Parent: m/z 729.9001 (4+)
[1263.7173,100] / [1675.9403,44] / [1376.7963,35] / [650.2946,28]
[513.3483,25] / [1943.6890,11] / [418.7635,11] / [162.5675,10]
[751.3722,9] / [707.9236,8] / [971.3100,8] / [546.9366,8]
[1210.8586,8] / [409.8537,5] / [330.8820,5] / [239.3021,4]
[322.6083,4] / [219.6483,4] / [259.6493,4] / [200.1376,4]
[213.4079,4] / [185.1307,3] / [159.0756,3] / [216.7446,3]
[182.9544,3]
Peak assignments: 513.3483 y4, 1263.7173 y11, 1376.7963 y12 +L, 1675.9403 y15 +DAI, 159.0756 a2
ID: EGNASGVTLLDALDAILPPSRPTDKPLR (possible)
Measured neutral mass: 2915.571 Da

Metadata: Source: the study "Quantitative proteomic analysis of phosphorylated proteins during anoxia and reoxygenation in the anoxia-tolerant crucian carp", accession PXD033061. This sample is of Carassius carassius origin. Experimental condition: material: brain; extract: phosphopeptides (TiO2 enrichment). The protease used was trypsin. Spectra were acquired on Q Exactive.